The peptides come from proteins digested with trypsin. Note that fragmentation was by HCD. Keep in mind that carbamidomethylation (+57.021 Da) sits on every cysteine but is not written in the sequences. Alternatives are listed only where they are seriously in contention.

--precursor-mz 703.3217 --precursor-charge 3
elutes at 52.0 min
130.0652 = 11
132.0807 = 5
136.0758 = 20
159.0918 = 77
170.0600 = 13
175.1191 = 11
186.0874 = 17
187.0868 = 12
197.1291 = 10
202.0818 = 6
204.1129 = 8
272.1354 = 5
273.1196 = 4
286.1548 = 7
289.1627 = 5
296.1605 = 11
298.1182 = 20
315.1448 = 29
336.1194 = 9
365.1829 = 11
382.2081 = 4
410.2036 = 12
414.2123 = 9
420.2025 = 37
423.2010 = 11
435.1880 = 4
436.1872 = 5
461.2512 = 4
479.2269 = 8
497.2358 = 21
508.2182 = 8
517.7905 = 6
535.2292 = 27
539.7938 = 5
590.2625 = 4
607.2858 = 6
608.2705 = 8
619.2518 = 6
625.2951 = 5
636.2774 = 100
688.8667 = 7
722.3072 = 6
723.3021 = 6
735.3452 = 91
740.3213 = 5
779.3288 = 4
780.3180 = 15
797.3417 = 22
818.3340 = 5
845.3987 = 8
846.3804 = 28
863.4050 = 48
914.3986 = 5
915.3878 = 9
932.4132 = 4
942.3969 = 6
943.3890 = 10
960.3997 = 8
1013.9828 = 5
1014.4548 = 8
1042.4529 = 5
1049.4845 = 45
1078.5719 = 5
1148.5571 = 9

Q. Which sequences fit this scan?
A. [-17.0265]-QIANSQDGYVWQVTDMNR (confidence 99%)

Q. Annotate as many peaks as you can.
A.
175.1191 → y1
289.1627 → y2
420.2025 → y3
535.2292 → y4
636.2774 → y5
735.3452 → y6
863.4050 → y7
1049.4845 → y8
1148.5571 → y9
296.1605 → b3
410.2036 → b4
497.2358 → b5
625.2951 → b6
740.3213 → b7
797.3417 → b8
960.3997 → b9
272.1354 → y2-NH3
619.2518 → y5-NH3
845.3987 → y7-H2O
846.3804 → y7-NH3
423.2010 → y7-H2O++
479.2269 → b5-H2O
607.2858 → b6-H2O
608.2705 → b6-NH3
722.3072 → b7-H2O
779.3288 → b8-H2O
780.3180 → b8-NH3
942.3969 → b9-H2O
1042.4529 → b10-NH3
197.1291 → a2
382.2081 → a4
932.4132 → a9
186.0874 → internal-AN
202.0818 → internal-NS
273.1196 → internal-ANS
286.1548 → internal-VW
315.1448 → internal-WQ
336.1194 → internal-DGY
414.2123 → internal-VWQ
435.1880 → internal-DGYV
136.0758 → Imm-Y
159.0918 → Imm-W

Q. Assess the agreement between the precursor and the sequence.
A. The computed m/z is 703.3216; the error is therefore +0.2 ppm.

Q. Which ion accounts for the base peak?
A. The ion at m/z 636.2774 is y5, corresponding to the last 5 residues (TDMNR), charge 1+.